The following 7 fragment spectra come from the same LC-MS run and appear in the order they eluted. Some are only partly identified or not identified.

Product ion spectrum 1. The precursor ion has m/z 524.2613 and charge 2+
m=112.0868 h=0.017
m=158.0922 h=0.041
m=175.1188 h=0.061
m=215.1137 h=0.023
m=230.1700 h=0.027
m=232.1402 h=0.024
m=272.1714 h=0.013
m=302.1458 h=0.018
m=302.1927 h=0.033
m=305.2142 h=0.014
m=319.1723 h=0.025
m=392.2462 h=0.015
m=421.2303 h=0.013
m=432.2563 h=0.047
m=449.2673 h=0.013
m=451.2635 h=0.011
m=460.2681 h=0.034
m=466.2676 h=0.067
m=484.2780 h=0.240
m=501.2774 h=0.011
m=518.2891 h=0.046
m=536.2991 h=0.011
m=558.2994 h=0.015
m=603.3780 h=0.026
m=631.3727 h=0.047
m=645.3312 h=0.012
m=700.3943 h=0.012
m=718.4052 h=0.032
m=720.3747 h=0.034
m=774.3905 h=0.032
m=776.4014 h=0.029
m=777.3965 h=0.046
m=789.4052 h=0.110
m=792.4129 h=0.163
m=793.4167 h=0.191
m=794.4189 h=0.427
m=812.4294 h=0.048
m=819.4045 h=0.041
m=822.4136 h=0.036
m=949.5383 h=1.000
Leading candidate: (tmtpro)-SGS(ph)LSGR [75%]; (tmtpro)-SGS(ph)ISGR [15%]
Leucine and isoleucine cannot be told apart here.
Fragment ions (best match):
mz,ion
112.0868,immonium R-NH3
158.0922,y1-NH3
175.1188,y1
215.1137,y2-NH3
232.1402,y2
302.1458,y3-NH3
305.2142,cleaved tag
319.1723,y3
392.2462,b1
432.2563,y4
449.2673,b2
501.2774,y5-H3PO4
518.2891,b3-H3PO4
558.2994,y6-H3PO4
631.3727,b4-H3PO4
718.4052,b5-H3PO4

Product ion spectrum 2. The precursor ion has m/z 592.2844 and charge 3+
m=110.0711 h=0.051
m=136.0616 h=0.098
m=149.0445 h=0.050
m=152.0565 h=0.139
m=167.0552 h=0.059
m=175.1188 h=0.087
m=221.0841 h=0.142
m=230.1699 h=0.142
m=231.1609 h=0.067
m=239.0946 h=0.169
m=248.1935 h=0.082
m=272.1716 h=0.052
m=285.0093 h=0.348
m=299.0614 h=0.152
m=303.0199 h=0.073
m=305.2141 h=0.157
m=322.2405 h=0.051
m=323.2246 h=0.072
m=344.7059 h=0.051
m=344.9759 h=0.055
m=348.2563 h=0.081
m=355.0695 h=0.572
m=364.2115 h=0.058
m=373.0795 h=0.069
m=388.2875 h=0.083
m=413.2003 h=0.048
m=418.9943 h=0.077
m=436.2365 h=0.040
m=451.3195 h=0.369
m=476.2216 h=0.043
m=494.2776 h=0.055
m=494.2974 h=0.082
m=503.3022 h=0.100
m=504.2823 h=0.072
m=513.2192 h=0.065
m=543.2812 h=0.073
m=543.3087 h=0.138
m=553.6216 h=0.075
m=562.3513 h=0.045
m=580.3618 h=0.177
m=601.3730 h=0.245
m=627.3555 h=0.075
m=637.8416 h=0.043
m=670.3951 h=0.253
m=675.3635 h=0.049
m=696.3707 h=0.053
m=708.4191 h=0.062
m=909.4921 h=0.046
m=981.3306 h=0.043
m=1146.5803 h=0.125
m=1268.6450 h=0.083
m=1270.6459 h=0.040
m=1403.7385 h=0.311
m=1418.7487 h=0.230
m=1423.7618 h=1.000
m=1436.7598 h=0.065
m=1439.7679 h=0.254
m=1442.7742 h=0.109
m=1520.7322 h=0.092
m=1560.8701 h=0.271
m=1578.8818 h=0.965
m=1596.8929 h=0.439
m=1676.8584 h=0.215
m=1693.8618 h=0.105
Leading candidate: (tmtpro)-RAS(ph)S(ph)GGSQEK(tmtpro) [70%]; (tmtpro)-RASS(ph)GGS(ph)QEK(tmtpro) [10%]; (tmtpro)-RAS(ph)SGGS(ph)QEK(tmtpro) [10%]
The site of the modification is ambiguous.
Protein's organism: Mus musculus
Fragment ions (best match):
mz,ion
231.1609,b1++
305.2141,cleaved tag
413.2003,b5-H3PO4++
451.3195,y1
562.3513,y2-H2O
580.3618,y2
601.3730,b3-H3PO4
708.4191,y3
909.4921,y6

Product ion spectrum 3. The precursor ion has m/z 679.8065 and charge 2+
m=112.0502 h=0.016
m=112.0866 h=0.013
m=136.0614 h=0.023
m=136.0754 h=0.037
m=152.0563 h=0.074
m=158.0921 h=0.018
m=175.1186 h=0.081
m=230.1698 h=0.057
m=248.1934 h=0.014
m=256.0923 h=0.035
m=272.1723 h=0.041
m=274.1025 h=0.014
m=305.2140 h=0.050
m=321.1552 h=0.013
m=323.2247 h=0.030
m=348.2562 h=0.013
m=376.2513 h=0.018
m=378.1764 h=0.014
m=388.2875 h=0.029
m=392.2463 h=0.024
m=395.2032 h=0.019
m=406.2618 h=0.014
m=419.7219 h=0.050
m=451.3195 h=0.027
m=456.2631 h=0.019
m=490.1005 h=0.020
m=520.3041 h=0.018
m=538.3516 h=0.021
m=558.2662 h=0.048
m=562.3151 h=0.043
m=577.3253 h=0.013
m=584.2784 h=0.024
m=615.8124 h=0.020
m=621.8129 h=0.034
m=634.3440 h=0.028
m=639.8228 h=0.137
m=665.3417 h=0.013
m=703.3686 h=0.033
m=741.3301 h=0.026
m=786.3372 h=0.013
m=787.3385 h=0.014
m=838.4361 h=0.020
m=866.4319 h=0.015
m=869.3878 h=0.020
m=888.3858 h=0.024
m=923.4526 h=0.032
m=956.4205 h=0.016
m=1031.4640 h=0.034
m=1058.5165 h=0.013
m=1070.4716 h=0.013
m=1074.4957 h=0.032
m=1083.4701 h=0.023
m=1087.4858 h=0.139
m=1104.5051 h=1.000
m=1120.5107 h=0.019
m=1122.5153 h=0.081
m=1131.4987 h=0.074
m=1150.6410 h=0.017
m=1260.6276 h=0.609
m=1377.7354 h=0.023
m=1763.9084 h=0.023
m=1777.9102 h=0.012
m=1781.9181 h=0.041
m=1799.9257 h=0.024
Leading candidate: (tmtpro)-SQGGS(ph)YGYR [90%]
Monoisotopic mass: 1357.5988 Da
Protein's organism: Mus musculus
Residues whose order the peaks leave open: G7-Y8
Fragment ions:
mz,ion
112.0866,immonium R-NH3
136.0754,immonium Y
158.0921,y1-NH3
175.1186,y1
305.2140,cleaved tag
321.1552,y2-NH3
378.1764,y3-NH3
392.2463,b1
395.2032,y3
520.3041,b2
558.2662,y4
577.3253,b3
634.3440,b4
703.3686,b5-H3PO4
741.3301,y7-H3PO4
866.4319,b6-H3PO4
869.3878,y8-H3PO4
923.4526,b7-H3PO4

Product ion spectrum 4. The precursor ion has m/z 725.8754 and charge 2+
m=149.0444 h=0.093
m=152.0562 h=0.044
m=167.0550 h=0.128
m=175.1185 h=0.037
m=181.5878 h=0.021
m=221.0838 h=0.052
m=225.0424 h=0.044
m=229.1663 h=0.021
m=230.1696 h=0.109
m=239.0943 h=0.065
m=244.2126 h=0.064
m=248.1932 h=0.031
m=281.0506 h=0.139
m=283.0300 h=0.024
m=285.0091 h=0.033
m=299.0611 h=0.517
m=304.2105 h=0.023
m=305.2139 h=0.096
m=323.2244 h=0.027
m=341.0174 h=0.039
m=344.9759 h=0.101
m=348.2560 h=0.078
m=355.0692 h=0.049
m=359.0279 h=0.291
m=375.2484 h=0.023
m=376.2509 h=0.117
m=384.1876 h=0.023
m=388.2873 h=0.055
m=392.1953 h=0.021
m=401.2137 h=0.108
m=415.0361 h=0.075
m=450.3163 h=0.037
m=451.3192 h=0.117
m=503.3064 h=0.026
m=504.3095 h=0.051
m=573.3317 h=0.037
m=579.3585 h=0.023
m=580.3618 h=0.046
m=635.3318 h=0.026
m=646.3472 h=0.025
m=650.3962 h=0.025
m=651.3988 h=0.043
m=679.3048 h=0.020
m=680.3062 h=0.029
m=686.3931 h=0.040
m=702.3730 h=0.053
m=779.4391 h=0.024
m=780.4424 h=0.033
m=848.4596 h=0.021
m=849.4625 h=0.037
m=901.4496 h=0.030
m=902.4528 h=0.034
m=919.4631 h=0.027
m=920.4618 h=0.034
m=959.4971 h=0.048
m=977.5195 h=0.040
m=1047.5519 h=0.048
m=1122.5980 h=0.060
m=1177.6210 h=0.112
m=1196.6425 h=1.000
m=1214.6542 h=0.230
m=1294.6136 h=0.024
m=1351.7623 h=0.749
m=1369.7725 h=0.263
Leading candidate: (tmtpro)-AQS(ph)EAEK(tmtpro) [90%]
Monoisotopic mass: 1449.7362 Da
Residues whose order the peaks leave open: none
Fragment ions:
mz,ion
305.2139,cleaved tag
348.2560,a1
376.2509,b1
451.3192,y1
504.3095,b2
573.3317,b3-H3PO4
580.3618,y2
651.3988,y3
702.3730,b4-H3PO4
780.4424,y4
849.4625,y5-H3PO4
902.4528,b6-H3PO4
977.5195,y6-H3PO4

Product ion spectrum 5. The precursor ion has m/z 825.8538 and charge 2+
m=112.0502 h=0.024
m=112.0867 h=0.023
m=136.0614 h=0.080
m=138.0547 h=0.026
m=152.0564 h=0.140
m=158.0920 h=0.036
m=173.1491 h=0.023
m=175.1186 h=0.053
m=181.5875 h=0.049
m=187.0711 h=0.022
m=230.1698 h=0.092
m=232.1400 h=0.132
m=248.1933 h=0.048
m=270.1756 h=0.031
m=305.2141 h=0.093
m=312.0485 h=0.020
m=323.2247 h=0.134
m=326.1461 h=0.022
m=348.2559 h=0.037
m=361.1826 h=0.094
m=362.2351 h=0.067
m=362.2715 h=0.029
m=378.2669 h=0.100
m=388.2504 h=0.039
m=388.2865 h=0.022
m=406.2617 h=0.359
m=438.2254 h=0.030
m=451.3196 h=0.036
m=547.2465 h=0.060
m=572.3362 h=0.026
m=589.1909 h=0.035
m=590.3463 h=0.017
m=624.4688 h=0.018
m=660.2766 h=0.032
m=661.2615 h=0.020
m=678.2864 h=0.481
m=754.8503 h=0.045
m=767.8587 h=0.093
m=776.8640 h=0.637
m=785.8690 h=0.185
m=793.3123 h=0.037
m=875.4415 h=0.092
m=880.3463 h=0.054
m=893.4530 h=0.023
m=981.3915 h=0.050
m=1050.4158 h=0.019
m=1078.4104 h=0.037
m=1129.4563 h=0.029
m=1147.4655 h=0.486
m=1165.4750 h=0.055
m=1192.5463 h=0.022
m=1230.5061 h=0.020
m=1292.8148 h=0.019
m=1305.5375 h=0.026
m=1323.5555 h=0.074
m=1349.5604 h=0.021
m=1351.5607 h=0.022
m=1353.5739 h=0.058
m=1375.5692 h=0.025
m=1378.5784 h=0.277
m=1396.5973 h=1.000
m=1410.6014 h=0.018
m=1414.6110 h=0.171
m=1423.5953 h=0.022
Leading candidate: (tmtpro)-TPS(ph)TSDMGEEGR [75%]; (tmtpro)-TPST(ph)SDMGEEGR [25%]
The site of the modification is ambiguous.
Protein's organism: Mus musculus
Fragment ions (best match):
mz,ion
112.0867,immonium R-NH3
158.0920,y1-NH3
175.1186,y1
187.0711,int. GE
232.1400,y2
305.2141,cleaved tag
361.1826,y3
378.2669,a1
406.2617,b1
547.2465,y5
572.3362,b3-H3PO4
660.2766,y6-H2O
661.2615,y6-NH3
678.2864,y6
776.8640,parent-H3PO4++
793.3123,y7
875.4415,b6-H3PO4
880.3463,y8
981.3915,y9
1050.4158,y10-H3PO4
1147.4655,y11-H3PO4
1192.5463,b9-H3PO4

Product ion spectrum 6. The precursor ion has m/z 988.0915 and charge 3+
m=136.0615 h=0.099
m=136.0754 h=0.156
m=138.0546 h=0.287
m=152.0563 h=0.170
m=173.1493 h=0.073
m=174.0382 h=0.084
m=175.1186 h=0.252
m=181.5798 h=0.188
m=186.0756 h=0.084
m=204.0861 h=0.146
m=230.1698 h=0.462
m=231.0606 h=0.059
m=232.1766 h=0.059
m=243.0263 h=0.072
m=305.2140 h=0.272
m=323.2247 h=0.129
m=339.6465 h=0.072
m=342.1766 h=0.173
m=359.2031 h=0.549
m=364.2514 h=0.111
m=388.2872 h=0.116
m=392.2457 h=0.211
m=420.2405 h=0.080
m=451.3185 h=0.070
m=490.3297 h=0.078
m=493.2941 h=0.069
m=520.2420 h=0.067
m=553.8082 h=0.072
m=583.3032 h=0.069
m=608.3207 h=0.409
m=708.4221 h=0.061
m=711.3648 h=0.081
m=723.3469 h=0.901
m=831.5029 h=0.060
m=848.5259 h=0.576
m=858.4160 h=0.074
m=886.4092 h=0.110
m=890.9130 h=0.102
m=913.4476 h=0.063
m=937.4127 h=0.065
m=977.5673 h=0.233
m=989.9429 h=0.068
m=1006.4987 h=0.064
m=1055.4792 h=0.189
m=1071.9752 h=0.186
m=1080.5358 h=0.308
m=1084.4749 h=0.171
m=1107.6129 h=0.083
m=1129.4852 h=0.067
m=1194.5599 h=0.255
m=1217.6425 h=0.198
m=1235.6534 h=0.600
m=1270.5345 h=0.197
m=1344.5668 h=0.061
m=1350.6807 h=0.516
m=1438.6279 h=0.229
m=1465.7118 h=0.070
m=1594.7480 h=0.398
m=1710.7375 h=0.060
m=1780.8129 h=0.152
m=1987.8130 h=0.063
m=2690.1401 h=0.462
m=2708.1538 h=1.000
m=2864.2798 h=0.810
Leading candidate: (tmtpro)-STDDYS(ph)EADEDDEEEGK(tmtpro)PSR [99%]
Monoisotopic mass: 2961.2534 Da
Protein's organism: Mus musculus
Residues whose order the peaks leave open: S6-E7, A8-D9, G16-K17, P18-S19
Fragment ions:
mz,ion
136.0754,immonium Y
175.1186,y1
231.0606,int. DD
305.2140,cleaved tag
342.1766,y3-NH3
359.2031,y3
364.2514,a1
392.2457,b1
490.3297,int. GK(tmtpro)
493.2941,b2
553.8082,y7++
608.3207,b3
723.3469,b4
831.5029,y5-NH3
848.5259,y5
858.4160,a5
886.4092,b5
890.9130,y13++
977.5673,y6
989.9429,y15-H3PO4++
1084.4749,b7-H3PO4
1217.6425,y8-H2O
1235.6534,y8
1270.5345,b9-H3PO4
1350.6807,y9
1465.7118,y10
1594.7480,y11
1780.8129,y13

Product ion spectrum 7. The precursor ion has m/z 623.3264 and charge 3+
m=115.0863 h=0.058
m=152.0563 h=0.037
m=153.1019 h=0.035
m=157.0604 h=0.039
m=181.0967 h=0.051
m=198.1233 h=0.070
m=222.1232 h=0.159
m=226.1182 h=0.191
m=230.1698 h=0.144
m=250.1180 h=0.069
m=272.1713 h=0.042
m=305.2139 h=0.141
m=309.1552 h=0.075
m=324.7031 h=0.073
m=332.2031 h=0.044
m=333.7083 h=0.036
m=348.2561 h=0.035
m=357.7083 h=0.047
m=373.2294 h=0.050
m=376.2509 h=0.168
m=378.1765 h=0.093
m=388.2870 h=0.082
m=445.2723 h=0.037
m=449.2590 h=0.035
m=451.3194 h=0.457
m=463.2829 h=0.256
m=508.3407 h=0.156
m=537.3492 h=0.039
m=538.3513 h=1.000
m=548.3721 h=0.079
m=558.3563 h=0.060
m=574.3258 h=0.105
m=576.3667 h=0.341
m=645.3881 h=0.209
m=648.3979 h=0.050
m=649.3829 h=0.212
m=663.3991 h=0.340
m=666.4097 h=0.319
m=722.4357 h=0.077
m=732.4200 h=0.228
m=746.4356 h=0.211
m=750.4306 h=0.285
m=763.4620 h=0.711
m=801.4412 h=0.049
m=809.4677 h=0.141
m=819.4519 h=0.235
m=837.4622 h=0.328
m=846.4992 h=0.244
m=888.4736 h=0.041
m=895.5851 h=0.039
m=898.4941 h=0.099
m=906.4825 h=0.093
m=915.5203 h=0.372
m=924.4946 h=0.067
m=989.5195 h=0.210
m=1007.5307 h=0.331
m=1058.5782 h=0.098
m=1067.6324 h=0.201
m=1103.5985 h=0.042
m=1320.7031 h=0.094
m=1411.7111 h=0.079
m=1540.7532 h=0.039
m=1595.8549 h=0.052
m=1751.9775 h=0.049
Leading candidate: (tmtpro)-ASLSSSST(ph)PQSK(tmtpro) [95%]
Monoisotopic mass: 1866.9585 Da
Protein's organism: Mus musculus
Residues whose order the peaks leave open: none
Fragment ions:
mz,ion
198.1233,int. PQ-CO
226.1182,int. PQ
305.2139,cleaved tag
324.7031,y3-H2O++
333.7083,y3++
348.2561,a1
373.2294,y4-H2O++
376.2509,b1
445.2723,b2-H2O
451.3194,y1
463.2829,b2
538.3513,y2
548.3721,a3
558.3563,b3-H2O
576.3667,b3
645.3881,b4-H2O
648.3979,y3-H2O
649.3829,y3-NH3
663.3991,b4
666.4097,y3
722.4357,a5
732.4200,b5-H2O
746.4356,y4-NH3
750.4306,b5
763.4620,y4
809.4677,a6
819.4519,b6-H2O
837.4622,b6
846.4992,y5-H3PO4
906.4825,b7-H2O
924.4946,b7
1007.5307,b8-H3PO4

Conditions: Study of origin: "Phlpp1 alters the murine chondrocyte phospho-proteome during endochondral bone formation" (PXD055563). The sample originates from Mus musculus. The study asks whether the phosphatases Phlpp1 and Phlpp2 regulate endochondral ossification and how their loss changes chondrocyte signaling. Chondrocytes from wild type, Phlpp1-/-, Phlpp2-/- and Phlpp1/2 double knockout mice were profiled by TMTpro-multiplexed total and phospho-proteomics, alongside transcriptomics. Sample conditions: material: chondrocytes; extract: phosphopeptide enriched (Fe-NTA); fraction: 12. For digestion, trypsin was used. Run on Orbitrap Fusion Lumos.